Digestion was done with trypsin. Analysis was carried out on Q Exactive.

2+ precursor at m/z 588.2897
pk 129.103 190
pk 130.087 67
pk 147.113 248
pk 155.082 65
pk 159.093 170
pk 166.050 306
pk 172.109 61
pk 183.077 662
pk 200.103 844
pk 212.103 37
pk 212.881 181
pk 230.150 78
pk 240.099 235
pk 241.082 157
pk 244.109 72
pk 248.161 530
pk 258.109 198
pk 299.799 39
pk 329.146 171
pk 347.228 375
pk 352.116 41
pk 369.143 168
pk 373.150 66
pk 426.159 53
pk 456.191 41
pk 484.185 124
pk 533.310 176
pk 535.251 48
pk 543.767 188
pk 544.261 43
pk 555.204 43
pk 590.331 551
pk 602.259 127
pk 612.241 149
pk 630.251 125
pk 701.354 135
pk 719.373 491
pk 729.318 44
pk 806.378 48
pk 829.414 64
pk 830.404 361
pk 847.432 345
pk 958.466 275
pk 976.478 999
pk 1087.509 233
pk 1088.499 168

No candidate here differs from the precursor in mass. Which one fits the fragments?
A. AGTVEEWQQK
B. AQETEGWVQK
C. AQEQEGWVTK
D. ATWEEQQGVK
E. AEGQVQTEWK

Candidate C.

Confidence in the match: 99%
Peaks accounted for:
* 129.103 = y1-H2O
* 130.087 = y1-NH3
* 147.113 = y1
* 159.093 = Imm-W
* 172.109 = a2
* 183.077 = b2-NH3
* 200.103 = b2
* 230.150 = y2-H2O
* 240.099 = internal-QE-H2O
* 244.109 = internal-GW
* 248.161 = y2
* 258.109 = internal-QE
* 329.146 = b3
* 347.228 = y3
* 373.150 = internal-EGW
* 533.310 = y4
* 543.767 = y9-H2O^2
* 544.261 = y9-NH3^2
* 590.331 = y5
* 719.373 = y6
* 829.414 = y7-H2O
* 830.404 = y7-NH3
* 847.432 = y7
* 958.466 = y8-H2O
* 976.478 = y8
* 1087.509 = y9-NH3